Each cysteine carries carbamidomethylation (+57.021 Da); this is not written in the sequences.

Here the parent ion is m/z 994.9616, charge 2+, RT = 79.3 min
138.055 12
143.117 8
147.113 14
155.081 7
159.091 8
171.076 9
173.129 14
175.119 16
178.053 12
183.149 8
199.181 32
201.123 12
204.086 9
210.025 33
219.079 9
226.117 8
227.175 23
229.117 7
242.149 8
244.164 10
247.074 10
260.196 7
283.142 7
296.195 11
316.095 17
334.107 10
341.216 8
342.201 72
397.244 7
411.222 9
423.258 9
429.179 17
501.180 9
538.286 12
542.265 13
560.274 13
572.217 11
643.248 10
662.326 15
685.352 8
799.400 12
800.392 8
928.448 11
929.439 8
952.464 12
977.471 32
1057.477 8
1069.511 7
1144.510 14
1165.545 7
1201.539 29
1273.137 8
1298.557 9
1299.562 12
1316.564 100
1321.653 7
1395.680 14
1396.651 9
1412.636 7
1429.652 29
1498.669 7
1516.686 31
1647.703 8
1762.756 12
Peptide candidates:
  LLDMSIN(+0.98)GSEENFDYLK (0.99)
Modifications: deamidation on N7; Monoisotopic mass: 1987.9085 Da; Error: +0.1 ppm; Explained intensity: 61%; Bond coverage: 15 of 16; Protein: Collagen alpha-6(VI) chain (COL6A6, A6NMZ7); Location: 233-249; Precursor neutral mass: 1987.909 Da; Residues the ladder does not order: none
Ion assignments: y1+ at 147.113, y2+ at 260.196, y3+ at 423.258, y4+ at 538.286, y5+ at 685.352, y6+ at 799.400, y7+ at 928.448, y8+ at 1057.477, y9+ at 1144.510, y10+ at 1201.539, y11+ at 1316.564, y12+ at 1429.652, y13+ at 1516.686, y14+ at 1647.703, y15+ at 1762.756, b2+ at 227.175, b3+ at 342.201, b5+ at 560.274, y11-H2O+ at 1298.557, y11-NH3+ at 1299.562, y12-NH3+ at 1412.636, y13-H2O+ at 1498.669, b5-H2O+ at 542.265, a2+ at 199.181, SI-CO internal at 173.129, SI internal at 201.123, MS internal at 219.079, LD internal at 229.117, DM internal at 247.074, DMS-H2O internal at 316.095, DMS internal at 334.107

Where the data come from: The sample was taken from Homo sapiens. Sample details: material: lung tissue; clinical group: adjacent non-malignant lung tissue; method: nanoLC-MS/MS, Q Exactive Plus, data-dependent, label-free. Fragmentation type: HCD.